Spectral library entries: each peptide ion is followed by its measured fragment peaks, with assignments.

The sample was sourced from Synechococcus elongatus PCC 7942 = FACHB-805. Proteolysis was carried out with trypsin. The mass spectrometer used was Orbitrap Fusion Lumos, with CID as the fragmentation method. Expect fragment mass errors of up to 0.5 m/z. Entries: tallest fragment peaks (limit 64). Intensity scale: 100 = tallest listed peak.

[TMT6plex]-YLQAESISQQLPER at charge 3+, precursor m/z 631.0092
[274.19,4%]
[344.28,5%]
[345.23,2%]
[385.38,2%]
[401.25,62%] [y3]
[402.26,13%] [y3 13C]
[403.28,7%]
[429.42,4%] [y7 2+]
[435.31,3%]
[452.48,7%]
[461.47,4%]
[485.86,2%]
[497.37,2%] [y4-NH3]
[506.43,2%]
[508.95,20%] [b7-H2O 2+]
[509.88,3%]
[514.33,17%] [y4]
[515.36,5%] [y4 13C]
[517.95,9%] [b7 2+]
[552.55,3%]
[561.54,12%] [b8 2+]
[565.08,2%]
[581.65,2%]
[586.38,1%]
[595.42,2%]
[599.56,2%]
[600.33,2%]
[609.86,3%]
[611.06,2%]
[612.31,2%]
[613.36,4%]
[614.47,5%]
[615.48,3%]
[616.66,3%]
[619.36,4%]
[621.54,5%]
[622.56,2%]
[642.39,10%] [y5]
[643.48,4%] [y5 13C]
[658.54,2%]
[681.16,2%]
[689.54,29%] [b10 2+]
[690.53,7%]
[705.54,2%] [b4]
[737.17,5%]
[738.02,3%]
[746.17,100%] [b11 2+]
[747.05,20%]
[753.48,1%]
[770.42,7%] [y6]
[771.48,2%] [y6 13C]
[834.50,4%] [b5]
[835.67,2%] [b5 13C]
[840.52,3%]
[857.55,11%] [y7]
[858.54,5%] [y7 13C]
[859.52,3%]
[903.55,7%] [b6-H2O]
[904.52,2%]
[921.62,3%] [b6]
[922.61,2%] [b6 13C]
[1034.60,8%] [b7]
[1035.67,4%] [b7 13C]
[1121.58,2%]
Confidence: high

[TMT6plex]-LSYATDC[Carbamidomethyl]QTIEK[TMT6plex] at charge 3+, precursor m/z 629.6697
[272.22,4%]
[343.26,1%]
[360.41,2%]
[376.36,15%] [y1]
[377.35,3%] [y1 13C]
[406.41,1%]
[440.60,2%]
[449.56,1%]
[475.52,1%]
[487.40,4%] [y2-H2O]
[495.61,3%]
[504.46,4%] [y6 2+]
[505.41,80%] [y2]
[506.39,14%] [y2 13C]
[507.41,1%]
[520.96,2%] [b7 2+]
[572.33,1%]
[575.72,1%]
[584.97,3%] [b8 2+]
[586.35,3%]
[587.61,2%]
[588.37,2%]
[593.49,3%] [b3]
[600.51,1%]
[601.51,1%]
[602.49,1%]
[603.76,1%]
[604.55,2%]
[608.87,2%]
[609.62,1%]
[611.55,3%]
[612.54,4%] [y8 2+]
[613.51,2%]
[618.17,48%]
[619.26,6%]
[620.23,2%]
[621.29,2%]
[635.35,6%] [b9 2+]
[636.06,3%]
[664.54,5%] [b4]
[669.15,2%]
[674.24,3%]
[678.04,1%]
[682.31,4%]
[683.10,100%] [b10-H2O 2+]
[684.03,8%]
[692.07,21%] [b10 2+]
[692.87,2%]
[701.55,1%]
[719.56,4%] [y4]
[747.65,5%]
[756.65,11%] [b11 2+]
[757.57,1%]
[765.51,5%] [b5]
[766.56,1%] [b5 13C]
[880.60,7%] [b6]
[881.62,2%] [b6 13C]
[986.59,6%]
[987.63,3%]
[1040.64,3%] [b7]
[1041.61,2%] [b7 13C]
[1168.76,2%] [b8]
[1251.62,4%]
[1252.72,2%]
Confidence: high

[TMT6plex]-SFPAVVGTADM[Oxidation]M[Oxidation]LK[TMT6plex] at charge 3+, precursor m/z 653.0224
[230.14,20%]
[329.29,13%]
[376.33,100%] [y1]
[377.27,16%] [y1 13C]
[415.93,13%]
[430.28,10%]
[444.32,14%] [b7 2+]
[449.71,14%]
[457.47,12%]
[471.23,11%]
[485.63,27%]
[489.42,34%] [y2]
[494.73,13%]
[501.30,10%]
[516.37,9%]
[521.40,53%] [b9-H2O 2+]
[535.76,11%] [y7 2+]
[543.43,20%]
[555.45,33%] [y8-H2O 2+]
[556.45,12%]
[564.40,16%] [y8 2+]
[579.01,9%] [b10-H2O 2+]
[604.72,14%]
[608.49,9%]
[613.76,11%]
[620.79,9%]
[621.67,18%]
[625.74,28%]
[629.51,9%]
[631.25,20%]
[632.05,51%]
[634.43,16%]
[635.44,17%]
[636.49,31%] [y3]
[641.22,44%]
[643.14,54%]
[644.09,25%]
[725.83,14%]
[731.49,47%] [b5]
[732.50,12%] [b5 13C]
[734.78,19%]
[735.46,11%]
[749.42,14%]
[760.44,14%]
[769.60,11%]
[782.54,20%] [b13-H2O 2+]
[783.41,17%]
[791.35,29%] [b13 2+]
[792.11,11%]
[829.65,9%]
[830.57,63%] [b6]
[831.52,11%] [b6 13C]
[873.64,9%]
[898.52,37%] [y5]
[899.59,9%] [y5 13C]
[975.61,12%]
[976.67,14%]
[1059.74,10%] [b9]
[1073.79,11%]
[1145.71,24%]
[1146.70,17%]
[1147.70,28%]
[1148.73,21%]
[1149.72,12%]
Confidence: high

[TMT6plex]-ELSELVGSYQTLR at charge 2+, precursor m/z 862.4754
[331.26,22%] [a1]
[359.19,59%] [b1]
[472.35,35%] [b2]
[559.36,20%] [b3]
[670.04,17%]
[688.37,72%] [b4]
[689.45,28%] [b4 13C]
[733.39,12%]
[767.45,21%] [y6]
[773.51,16%] [a5]
[794.42,13%]
[797.33,16%]
[801.44,100%] [b5]
[802.41,45%] [b5 13C]
[803.47,15%]
[810.96,14%]
[812.87,15%]
[816.10,12%]
[817.57,14%]
[818.40,12%]
[824.37,97%] [y7]
[825.42,35%] [y7 13C]
[826.36,23%]
[827.33,12%]
[831.14,13%]
[831.98,14%]
[833.71,12%]
[834.49,21%]
[835.51,13%]
[840.35,41%]
[841.22,29%]
[842.28,12%]
[843.67,27%]
[844.61,41%]
[845.57,28%]
[846.66,33%]
[847.44,18%]
[848.24,17%]
[852.77,19%]
[853.63,72%] [prec-H2O 2+]
[854.57,16%]
[900.51,70%] [b6]
[901.59,23%] [b6 13C]
[923.43,59%] [y8]
[924.45,24%] [y8 13C]
[957.55,22%] [b7]
[958.60,13%] [b7 13C]
[1026.67,19%]
[1036.51,54%] [y9]
[1037.55,22%] [y9 13C]
[1044.39,22%]
[1045.60,18%]
[1165.63,23%] [y10]
[1166.67,12%] [y10 13C]
[1252.61,44%] [y11]
[1253.54,41%] [y11 13C]
[1365.76,33%] [y12]
[1366.71,37%]
[1367.77,13%]
[1565.69,13%]
[1566.77,42%]
[1567.80,42%]
[1568.82,30%]
[1569.70,24%]
Confidence: high

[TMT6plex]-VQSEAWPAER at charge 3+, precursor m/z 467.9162
[159.07,15%] [imm. W]
[175.06,17%] [y1]
[230.23,18%]
[236.59,27%]
[293.90,19%]
[313.33,19%]
[328.33,21%]
[329.81,31%] [y5 2+]
[365.45,16%] [y6 2+]
[372.65,24%] [b5 2+]
[373.37,31%]
[376.29,14%]
[381.80,34%]
[387.29,52%]
[388.61,26%]
[393.04,16%]
[402.15,14%]
[408.67,32%]
[410.24,15%]
[411.42,16%]
[422.10,17%]
[422.97,56%]
[424.03,21%]
[425.23,21%]
[427.90,20%]
[431.20,23%]
[432.05,79%]
[440.24,18%] [b2-NH3]
[444.50,17%]
[447.36,22%]
[448.39,20%]
[449.31,49%]
[450.32,71%]
[451.59,32%]
[452.61,65%]
[453.63,21%]
[455.61,51%]
[456.60,27%]
[457.63,41%]
[458.50,100%]
[459.42,91%]
[460.57,34%]
[461.66,30%]
[472.33,35%] [y4]
[473.28,20%]
[475.36,15%]
[476.31,26%]
[547.45,18%]
[562.42,35%]
[587.34,22%]
[593.70,15%]
[615.42,26%]
[616.40,35%]
[625.33,24%]
[658.45,25%] [y5]
[673.54,22%] [b4]
[729.42,34%] [y6]
[744.49,68%] [b5]
[745.57,16%] [b5 13C]
[776.59,45%]
[777.52,48%]
[778.54,40%]
[779.56,23%]
[930.50,14%] [b6]
Confidence: high

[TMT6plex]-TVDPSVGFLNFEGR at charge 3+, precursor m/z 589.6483
[232.13,7%] [y2]
[356.37,6%]
[361.26,12%] [y3]
[376.37,28%]
[405.72,28%]
[406.43,11%]
[414.70,6%]
[432.33,5%]
[441.89,13%] [y7 2+]
[443.36,30%] [b7 2+]
[464.92,10%]
[470.49,15%] [y8 2+]
[474.37,6%]
[475.40,100%]
[476.34,7%]
[508.22,27%] [y4]
[509.27,6%] [y4 13C]
[516.97,50%] [b8 2+]
[518.14,6%]
[520.07,10%] [y9 2+]
[530.59,13%]
[544.44,7%]
[545.42,21%] [b3]
[546.49,8%] [b3 13C]
[553.57,11%]
[554.41,7%]
[558.57,5%]
[559.58,6%]
[561.39,7%]
[562.57,5%]
[568.13,6%]
[571.38,20%]
[572.41,21%]
[573.54,51%] [b9 2+]
[574.49,8%]
[576.68,7%]
[577.71,10%]
[578.58,9%]
[579.82,9%]
[580.70,11%]
[581.49,5%]
[601.42,6%]
[602.43,5%]
[622.35,69%] [y5]
[623.44,16%] [y5 13C]
[630.71,7%]
[704.12,27%] [b11 2+]
[710.59,5%]
[711.50,19%] [b5-H2O]
[712.52,8%] [b5-H2O 13C]
[718.58,6%]
[729.56,12%] [b5]
[730.47,5%] [b5 13C]
[735.41,28%] [y6]
[736.46,8%] [y6 13C]
[768.70,16%] [b12 2+]
[828.63,17%] [b6]
[882.53,13%] [y7]
[883.46,5%] [y7 13C]
[885.57,23%] [b7]
[886.56,8%] [b7 13C]
[939.54,23%] [y8]
[940.54,9%] [y8 13C]
[1032.71,6%] [b8]
Confidence: high